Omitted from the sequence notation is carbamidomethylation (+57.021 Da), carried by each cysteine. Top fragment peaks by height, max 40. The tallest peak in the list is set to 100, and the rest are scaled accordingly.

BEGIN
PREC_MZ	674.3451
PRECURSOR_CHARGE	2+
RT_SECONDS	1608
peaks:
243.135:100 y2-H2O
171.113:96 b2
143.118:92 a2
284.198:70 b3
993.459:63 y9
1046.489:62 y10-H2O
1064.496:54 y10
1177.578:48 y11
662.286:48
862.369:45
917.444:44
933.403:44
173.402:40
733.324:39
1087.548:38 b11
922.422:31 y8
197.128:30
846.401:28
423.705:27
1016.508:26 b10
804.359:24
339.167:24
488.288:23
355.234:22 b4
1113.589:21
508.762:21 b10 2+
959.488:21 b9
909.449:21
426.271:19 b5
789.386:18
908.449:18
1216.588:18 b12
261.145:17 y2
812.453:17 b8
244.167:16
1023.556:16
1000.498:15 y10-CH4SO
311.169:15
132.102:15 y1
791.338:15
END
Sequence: AVLAAKEEM[Oxidation]GAEL (secure)
Chemical formula: C57H98N14O21S
Share of listed intensity explained: 60%
Backbone bonds with an ion: 9 of 12
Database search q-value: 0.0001
Protein: Carbon monoxide dehydrogenase small chain (coxS, A0A0D8FWN7)
Protein positions: 145-157
Precursor neutral mass: 1346.676 Da
Order taken from the database: A1-V2, K6-E8

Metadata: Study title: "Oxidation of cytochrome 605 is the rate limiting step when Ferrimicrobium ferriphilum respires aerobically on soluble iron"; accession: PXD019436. Sampled organism(s): Ferrimicrobium acidiphilum DSM 19497. Recorded for this sample: run type: fraction series; strain: DSM 19497; material: cells; fraction: basic reverse phase fraction 05. Proteolysis was carried out with trypsin. Acquisition details: instrument Orbitrap Fusion, fragmentation HCD.